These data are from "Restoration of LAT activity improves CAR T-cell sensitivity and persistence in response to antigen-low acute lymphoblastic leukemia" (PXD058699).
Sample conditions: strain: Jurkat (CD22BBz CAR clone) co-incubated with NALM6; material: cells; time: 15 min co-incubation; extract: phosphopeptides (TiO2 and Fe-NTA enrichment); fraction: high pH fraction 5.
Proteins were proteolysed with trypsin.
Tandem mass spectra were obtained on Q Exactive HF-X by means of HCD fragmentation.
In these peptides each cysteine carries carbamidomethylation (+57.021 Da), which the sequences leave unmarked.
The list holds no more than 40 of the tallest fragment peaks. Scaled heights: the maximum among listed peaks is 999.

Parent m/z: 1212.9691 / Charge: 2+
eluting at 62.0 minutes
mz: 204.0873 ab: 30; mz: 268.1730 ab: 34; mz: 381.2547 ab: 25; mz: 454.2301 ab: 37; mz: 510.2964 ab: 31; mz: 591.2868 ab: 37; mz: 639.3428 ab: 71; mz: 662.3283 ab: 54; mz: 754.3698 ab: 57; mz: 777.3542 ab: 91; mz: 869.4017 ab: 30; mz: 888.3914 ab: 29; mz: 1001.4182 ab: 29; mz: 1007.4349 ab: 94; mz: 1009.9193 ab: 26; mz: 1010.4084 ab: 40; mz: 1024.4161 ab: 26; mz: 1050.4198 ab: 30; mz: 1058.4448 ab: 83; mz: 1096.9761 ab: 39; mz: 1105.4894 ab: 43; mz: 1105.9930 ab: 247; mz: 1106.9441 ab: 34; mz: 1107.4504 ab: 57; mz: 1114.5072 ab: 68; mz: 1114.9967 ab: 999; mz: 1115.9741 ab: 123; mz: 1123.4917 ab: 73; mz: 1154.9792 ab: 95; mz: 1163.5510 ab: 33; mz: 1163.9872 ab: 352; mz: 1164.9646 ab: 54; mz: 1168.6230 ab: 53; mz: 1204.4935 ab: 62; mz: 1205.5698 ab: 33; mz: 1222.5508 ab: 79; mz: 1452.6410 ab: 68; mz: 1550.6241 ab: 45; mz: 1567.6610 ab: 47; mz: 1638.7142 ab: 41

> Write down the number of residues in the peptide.
Its length is 20 residues.

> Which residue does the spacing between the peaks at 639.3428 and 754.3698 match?
The observed gap, 115.0270, agrees with the residue mass of aspartate (D), 115.0269.

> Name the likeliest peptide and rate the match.
LPQDHADSCVVS(+79.97)S(+79.97)DDEELSR(+6.02)
Confidence: 99%
Also possible: none in contention

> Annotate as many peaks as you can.
precursor-H3PO4++: 1163.9872
b7+: 777.3542
b11+: 1222.5508
b10+: 1123.4917
y5+: 639.3428
y10-H3PO4+: 1204.4935
y19-H3PO4++: 1107.4504
y6+: 754.3698
b6+: 662.3283
y13-H3PO4+: 1550.6241
b10-H2O+: 1105.4894
b4+: 454.2301
b5+: 591.2868
y2+: 268.1730
y4+: 510.2964
y7+: 869.4017
b9+: 1024.4161
y3+: 381.2547

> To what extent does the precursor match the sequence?
Against the calculated m/z of 1212.9715, the error is -2.0 ppm.

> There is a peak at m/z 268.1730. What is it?
The peak at m/z 268.1730 comes from y2+, that is, the last 2 residues (SR), charge 1+.

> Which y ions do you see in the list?
y2, y3, y4, y5, y6 and y7.